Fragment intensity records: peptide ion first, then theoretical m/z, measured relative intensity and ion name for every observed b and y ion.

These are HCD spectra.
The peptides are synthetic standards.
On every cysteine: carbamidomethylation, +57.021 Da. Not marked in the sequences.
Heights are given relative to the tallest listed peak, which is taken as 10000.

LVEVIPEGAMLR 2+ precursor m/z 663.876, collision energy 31
mz[175.119]=1159 "y1"
mz[213.160]=3523 "b2"
mz[288.203]=199 "y2"
mz[342.202]=4380 "b3"
mz[387.202]=2634 "y7^2+"
mz[419.243]=82 "y3"
mz[441.271]=2440 "b4"
mz[443.744]=213 "y8^2+"
mz[547.302]=1034 "y5"
mz[554.355]=213 "b5"
mz[651.408]=13 "b6"
mz[676.345]=265 "y6"
mz[773.397]=10000 "y7"
mz[886.482]=2094 "y8"
mz[985.550]=1145 "y9"
mz[1039.549]=30 "b10"
mz[1114.593]=1683 "y10"

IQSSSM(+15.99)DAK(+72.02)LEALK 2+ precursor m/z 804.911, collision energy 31
mz[147.113]=3130 "y1"
mz[242.150]=10000 "b2"
mz[260.197]=2001 "y2"
mz[329.182]=2827 "b3"
mz[331.234]=2656 "y3"
mz[416.214]=209 "b4"
mz[460.277]=2209 "y4"
mz[480.274]=422 "y8^2+"
mz[553.792]=373 "y9^2+"
mz[573.361]=2686 "y5"
mz[597.308]=287 "y10^2+"
mz[640.824]=70 "y11^2+"
mz[650.281]=48 "b6"
mz[675.316]=73 "b12^2+"
mz[684.340]=226 "y12^2+"
mz[748.369]=637 "y13^2+"
mz[765.308]=124 "b7"
mz[773.477]=1350 "y6"
mz[836.345]=132 "b8"
mz[844.514]=1876 "y7"
mz[959.541]=1542 "y8"
mz[1036.462]=361 "b9"
mz[1106.576]=825 "y9"
mz[1193.608]=1137 "y10"
mz[1280.640]=1322 "y11"
mz[1367.672]=4561 "y12"

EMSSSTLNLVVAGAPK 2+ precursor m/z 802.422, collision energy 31
mz[147.113]=7026 "y1"
mz[244.166]=10000 "y2"
mz[261.090]=3254 "b2"
mz[315.203]=915 "y3"
mz[348.122]=500 "b3"
mz[372.224]=6284 "y4"
mz[435.154]=185 "b4"
mz[443.261]=8984 "y5"
mz[542.330]=8452 "y6"
mz[585.348]=148 "y12^2+"
mz[641.398]=3916 "y7"
mz[736.318]=158 "b7"
mz[754.482]=1957 "y8"
mz[850.361]=96 "b8"
mz[868.525]=6187 "y9"
mz[963.445]=330 "b9"
mz[981.609]=5605 "y10"
mz[1082.657]=3567 "y11"
mz[1169.689]=2091 "y12"
mz[1256.721]=2321 "y13"
mz[1343.753]=5176 "y14"
mz[1474.793]=106 "y15"

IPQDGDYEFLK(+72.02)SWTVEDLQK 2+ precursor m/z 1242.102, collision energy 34
mz[147.113]=2281 "y1"
mz[211.144]=2627 "b2"
mz[275.171]=4045 "y2"
mz[339.203]=1364 "b3"
mz[388.255]=4604 "y3"
mz[454.230]=2915 "b4"
mz[503.282]=6724 "y4"
mz[626.278]=2188 "b6"
mz[632.325]=7783 "y5"
mz[731.393]=5156 "y6"
mz[789.341]=850 "b7"
mz[832.441]=6167 "y7"
mz[918.384]=1273 "b8"
mz[1018.520]=4124 "y8"
mz[1065.452]=3989 "b9"
mz[1105.552]=10000 "y9"
mz[1178.536]=1503 "b10"
mz[1305.668]=5527 "y10"
mz[1378.652]=1730 "b11"
mz[1418.753]=2556 "y11"
mz[1565.821]=3081 "y12"
mz[1694.864]=1713 "y13"
mz[1857.927]=1186 "y14"

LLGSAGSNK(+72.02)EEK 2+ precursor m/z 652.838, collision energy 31
mz[147.113]=1914 "y1"
mz[227.175]=3381 "b2"
mz[276.155]=1829 "y2"
mz[284.197]=1147 "b3"
mz[371.229]=961 "b4"
mz[405.198]=1227 "y3"
mz[432.209]=317 "y7^2+"
mz[539.754]=667 "y10^2+"
mz[596.296]=1820 "y11^2+"
mz[605.314]=1351 "y4"
mz[719.357]=598 "y5"
mz[806.389]=2971 "y6"
mz[863.411]=4622 "y7"
mz[934.448]=2333 "y8"
mz[1021.480]=2335 "y9"
mz[1078.501]=10000 "y10"
mz[1191.585]=1199 "y11"

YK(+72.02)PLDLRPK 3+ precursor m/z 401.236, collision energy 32
mz[122.586]=17 "y2^2+"
mz[147.113]=1236 "y1"
mz[231.123]=210 "b3^2+"
mz[244.166]=1875 "y2"
mz[257.179]=8657 "y4^2+"
mz[287.665]=36 "b4^2+"
mz[314.692]=303 "y5^2+"
mz[364.187]=4805 "b2"
mz[371.235]=442 "y6^2+"
mz[400.267]=1412 "y3"
mz[401.721]=136 "b6^2+"
mz[419.761]=10000 "y7^2+"
mz[461.239]=687 "b3"
mz[479.771]=106 "b7^2+"
mz[513.351]=2961 "y4"
mz[519.819]=1752 "y8^2+"
mz[528.298]=29 "b8^2+"
mz[574.324]=633 "b4"
mz[628.378]=5659 "y5"
mz[689.350]=543 "b5"
mz[741.462]=3010 "y6"
mz[838.515]=366 "y7"

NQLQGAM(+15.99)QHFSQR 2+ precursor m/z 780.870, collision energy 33
mz[175.119]=1842 "y1"
mz[243.109]=10000 "b2"
mz[356.193]=3914 "b3"
mz[390.210]=2201 "y3"
mz[537.278]=2401 "y4"
mz[539.248]=719 "y9^2+"
mz[659.820]=917 "y11^2+"
mz[674.337]=2148 "y5"
mz[802.395]=1263 "y6"
mz[949.431]=986 "y7"
mz[1020.468]=1329 "y8"
mz[1077.489]=3845 "y9"
mz[1205.548]=2659 "y10"
mz[1318.632]=1846 "y11"

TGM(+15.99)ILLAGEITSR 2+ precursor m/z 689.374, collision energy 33
mz[159.076]=648 "b2"
mz[175.119]=2554 "y1"
mz[262.151]=347 "y2"
mz[306.112]=6548 "b3"
mz[363.199]=615 "y3"
mz[419.196]=2600 "b4"
mz[476.283]=1746 "y4"
mz[532.280]=1771 "b5"
mz[605.325]=471 "y5"
mz[645.364]=295 "b6"
mz[662.347]=6494 "y6"
mz[733.384]=9883 "y7"
mz[846.468]=10000 "y8"
mz[959.552]=9219 "y9"
mz[1072.636]=3792 "y10"

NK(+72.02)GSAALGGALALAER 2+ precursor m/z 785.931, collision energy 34
mz[175.119]=10000 "y1"
mz[304.162]=1086 "y2"
mz[315.166]=6558 "b2"
mz[372.188]=2209 "b3"
mz[375.199]=1058 "y3"
mz[459.220]=743 "b4"
mz[488.283]=580 "y4"
mz[559.320]=1307 "y5"
mz[672.404]=1107 "y6"
mz[743.441]=789 "y7"
mz[800.462]=2588 "y8"
mz[857.484]=9810 "y9"
mz[970.568]=7134 "y10"
mz[1041.605]=6094 "y11"
mz[1112.642]=3298 "y12"
mz[1199.674]=3538 "y13"
mz[1256.696]=9766 "y14"

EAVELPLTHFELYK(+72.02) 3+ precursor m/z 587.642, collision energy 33
mz[110.071]=822 "y1^2+"
mz[201.087]=3157 "b2"
mz[300.155]=1131 "b3"
mz[454.729]=611 "y6^2+"
mz[505.253]=1630 "y7^2+"
mz[561.795]=1174 "y8^2+"
mz[569.301]=332 "b10^2+"
mz[610.322]=10000 "y9^2+"
mz[624.324]=645 "y4"
mz[666.864]=2200 "y10^2+"
mz[731.385]=323 "y11^2+"
mz[771.392]=1934 "y5"
mz[908.451]=3083 "y6"
mz[1009.499]=4297 "y7"
mz[1122.583]=1696 "y8"
mz[1219.636]=3882 "y9"
mz[1332.720]=305 "y10"

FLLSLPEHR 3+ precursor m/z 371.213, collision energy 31
mz[156.593]=164 "y2^2+"
mz[175.119]=1724 "y1"
mz[261.160]=2080 "b2"
mz[269.640]=5767 "y4^2+"
mz[312.178]=2529 "y2"
mz[326.182]=1953 "y5^2+"
mz[369.698]=588 "y6^2+"
mz[374.244]=292 "b3"
mz[426.240]=963 "y7^2+"
mz[441.220]=760 "y3"
mz[461.276]=159 "b4"
mz[469.261]=40 "b8^2+"
mz[482.782]=86 "y8^2+"
mz[538.273]=10000 "y4"
mz[651.357]=1978 "y5"
mz[738.389]=3579 "y6"
mz[851.473]=372 "y7"

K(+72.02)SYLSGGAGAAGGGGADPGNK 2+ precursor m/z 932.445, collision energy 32
mz[147.113]=311 "y1"
mz[261.156]=580 "y2"
mz[288.155]=1998 "b2"
mz[318.177]=185 "y3"
mz[415.194]=63 "y10^2+"
mz[415.230]=10000 "y4"
mz[451.219]=5220 "b3"
mz[530.257]=540 "y5"
mz[564.303]=401 "b4"
mz[601.294]=212 "y6"
mz[632.302]=17 "b15^2+"
mz[650.797]=65 "y17^2+"
mz[651.335]=277 "b5"
mz[658.315]=361 "y7"
mz[707.339]=47 "y18^2+"
mz[715.337]=399 "y8"
mz[725.334]=70 "b17^2+"
mz[765.378]=32 "b7"
mz[772.358]=474 "y9"
mz[788.871]=13 "y19^2+"
mz[829.380]=1885 "y10"
mz[836.415]=203 "b8"
mz[859.392]=15 "b20^2+"
mz[893.436]=289 "b9"
mz[900.417]=1390 "y11"
mz[964.473]=223 "b10"
mz[971.454]=624 "y12"
mz[1028.476]=1550 "y13"
mz[1035.510]=190 "b11"
mz[1099.513]=701 "y14"
mz[1149.553]=45 "b13"
mz[1156.534]=746 "y15"
mz[1213.556]=1270 "y16"
mz[1300.588]=1963 "y17"
mz[1334.634]=51 "b16"
mz[1413.672]=462 "y18"
mz[1449.661]=104 "b17"
mz[1576.735]=52 "y19"
mz[1663.767]=68 "y20"

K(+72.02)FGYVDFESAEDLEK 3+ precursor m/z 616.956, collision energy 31
mz[147.113]=9902 "y1"
mz[195.123]=1547 "y3^2+"
mz[203.110]=425 "b3^2+"
mz[276.155]=3523 "y2"
mz[348.192]=4050 "b2"
mz[389.239]=8813 "y3"
mz[396.193]=192 "y7^2+"
mz[405.213]=6182 "b3"
mz[465.224]=1349 "b7^2+"
mz[504.266]=6592 "y4"
mz[568.277]=6401 "b4"
mz[573.261]=574 "b9^2+"
mz[608.780]=1747 "b10^2+"
mz[633.309]=5981 "y5"
mz[641.296]=395 "y11^2+"
mz[667.345]=1708 "b5"
mz[704.346]=2603 "y6"
mz[782.372]=2041 "b6"
mz[791.378]=10000 "y7"
mz[920.421]=3640 "y8"
mz[929.440]=1769 "b7"
mz[1182.516]=371 "y10"